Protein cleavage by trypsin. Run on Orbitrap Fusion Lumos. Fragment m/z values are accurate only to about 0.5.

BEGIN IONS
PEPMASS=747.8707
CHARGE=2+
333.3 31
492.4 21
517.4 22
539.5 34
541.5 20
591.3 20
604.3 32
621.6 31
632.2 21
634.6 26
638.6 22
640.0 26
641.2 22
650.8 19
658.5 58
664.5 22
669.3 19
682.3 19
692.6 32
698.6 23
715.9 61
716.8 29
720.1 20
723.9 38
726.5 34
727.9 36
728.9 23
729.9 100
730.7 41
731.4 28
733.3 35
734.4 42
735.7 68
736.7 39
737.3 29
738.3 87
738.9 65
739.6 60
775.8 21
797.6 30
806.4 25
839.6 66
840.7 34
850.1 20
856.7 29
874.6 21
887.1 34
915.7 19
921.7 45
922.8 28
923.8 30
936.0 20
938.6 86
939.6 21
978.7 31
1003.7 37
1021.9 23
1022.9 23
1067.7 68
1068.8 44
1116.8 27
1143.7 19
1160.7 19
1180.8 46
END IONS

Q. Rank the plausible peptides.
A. GGTVLEVM(ox)AELM(ox)GR
Match confidence: 0.99

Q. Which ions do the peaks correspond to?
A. 492.4 y4; 692.6 y6; 839.6 y7; 938.6 y8; 1067.7 y9; 1180.8 y10; 874.6 b9; 1003.7 b10; 1116.8 b11; 539.5 b6-H2O; 638.6 b7-H2O; 738.9 prec-H2O(2+); 840.7 y7 13C; 939.6 y8 13C; 1068.8 y9 13C

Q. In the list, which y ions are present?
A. y4, y6, y7, y8, y9 and y10.

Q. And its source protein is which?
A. Pyruvate dehydrogenase E1 component subunit alpha (SELMODRAFT_404036, D8QU29), residues 147 to 160 (shared; other genes: 1).